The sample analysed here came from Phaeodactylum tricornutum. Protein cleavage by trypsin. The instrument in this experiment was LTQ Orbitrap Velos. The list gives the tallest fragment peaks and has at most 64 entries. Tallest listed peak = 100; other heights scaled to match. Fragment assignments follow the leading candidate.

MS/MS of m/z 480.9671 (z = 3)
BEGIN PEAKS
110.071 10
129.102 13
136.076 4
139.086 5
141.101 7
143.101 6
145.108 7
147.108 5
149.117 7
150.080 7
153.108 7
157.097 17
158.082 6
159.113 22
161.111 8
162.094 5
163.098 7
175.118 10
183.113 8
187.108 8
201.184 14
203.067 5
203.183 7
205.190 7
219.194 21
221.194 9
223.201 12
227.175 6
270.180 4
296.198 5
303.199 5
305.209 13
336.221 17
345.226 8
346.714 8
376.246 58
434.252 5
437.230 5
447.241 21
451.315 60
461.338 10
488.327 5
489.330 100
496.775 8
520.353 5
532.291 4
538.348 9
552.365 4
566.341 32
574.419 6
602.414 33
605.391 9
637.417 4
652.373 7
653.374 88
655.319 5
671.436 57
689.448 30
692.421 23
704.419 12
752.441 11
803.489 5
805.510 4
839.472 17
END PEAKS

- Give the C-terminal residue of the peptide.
  That is lysine (K).

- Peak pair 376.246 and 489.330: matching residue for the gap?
  The residue matching the gap of 113.084 is leucine or isoleucine (L/I), residue mass 113.084.

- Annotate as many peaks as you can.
  y1 at 451.315 | y2 at 566.341 | y3 at 653.374 | y4 at 752.441 | y5 at 839.472 | b1 at 376.246 | b2 at 489.330 | b3 at 602.414 | b4 at 689.448 | b4-H2O at 671.436 | a2 at 461.338 | a3 at 574.419 | internal-SV-CO at 159.113 | internal-SV at 187.108 | internal-SD at 203.067 | internal-LI at 227.175 | intact tag at 305.209

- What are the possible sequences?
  {"(itraq8)-ALISVSDK(itraq8)": "99%"}

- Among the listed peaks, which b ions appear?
  b1, b2, b3 and b4.